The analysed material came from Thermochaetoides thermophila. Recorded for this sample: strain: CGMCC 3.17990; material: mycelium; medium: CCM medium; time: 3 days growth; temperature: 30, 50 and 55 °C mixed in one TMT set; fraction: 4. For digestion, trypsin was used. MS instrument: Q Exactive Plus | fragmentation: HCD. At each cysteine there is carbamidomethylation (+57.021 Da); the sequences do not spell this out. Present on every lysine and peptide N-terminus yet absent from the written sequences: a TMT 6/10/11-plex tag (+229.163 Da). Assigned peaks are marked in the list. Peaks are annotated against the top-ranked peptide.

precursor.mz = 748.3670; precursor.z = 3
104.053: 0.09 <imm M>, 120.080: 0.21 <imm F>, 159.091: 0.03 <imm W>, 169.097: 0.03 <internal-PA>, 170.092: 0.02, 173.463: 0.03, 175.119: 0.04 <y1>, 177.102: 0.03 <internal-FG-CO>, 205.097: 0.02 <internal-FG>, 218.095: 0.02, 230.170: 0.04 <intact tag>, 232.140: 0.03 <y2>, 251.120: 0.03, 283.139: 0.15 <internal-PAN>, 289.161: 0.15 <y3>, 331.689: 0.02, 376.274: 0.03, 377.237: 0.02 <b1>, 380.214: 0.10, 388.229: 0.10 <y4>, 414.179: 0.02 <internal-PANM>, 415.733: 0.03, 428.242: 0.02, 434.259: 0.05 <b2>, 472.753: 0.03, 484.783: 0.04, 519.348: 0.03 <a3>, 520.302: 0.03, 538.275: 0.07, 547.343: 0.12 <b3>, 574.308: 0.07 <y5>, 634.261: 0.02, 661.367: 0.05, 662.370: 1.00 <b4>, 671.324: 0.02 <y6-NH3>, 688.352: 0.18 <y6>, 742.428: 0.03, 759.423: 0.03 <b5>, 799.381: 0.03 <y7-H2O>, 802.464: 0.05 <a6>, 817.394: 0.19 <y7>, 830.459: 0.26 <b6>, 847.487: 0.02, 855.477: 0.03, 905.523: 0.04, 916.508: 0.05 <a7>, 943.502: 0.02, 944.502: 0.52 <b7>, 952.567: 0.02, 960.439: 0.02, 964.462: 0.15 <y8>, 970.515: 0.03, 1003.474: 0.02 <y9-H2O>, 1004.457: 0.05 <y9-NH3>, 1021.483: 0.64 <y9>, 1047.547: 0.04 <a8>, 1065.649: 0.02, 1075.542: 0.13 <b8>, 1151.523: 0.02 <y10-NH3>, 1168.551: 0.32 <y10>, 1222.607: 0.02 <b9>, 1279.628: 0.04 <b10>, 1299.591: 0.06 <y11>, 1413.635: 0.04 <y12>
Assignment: FGIDPANMFGFENWVGGR (confident, 99%)
Modified residues: only the fixed ones
Theoretical neutral mass: 2242.0832 Da
Precursor mass error: -1.8 ppm
Explained intensity: 87%
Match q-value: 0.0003
Protein match: Glucose-6-phosphate isomerase (CTHT_0035120, G0S6P5)
Position in protein: 267-284
Organism: Chaetomium thermophilum
Stretches of unproven order: none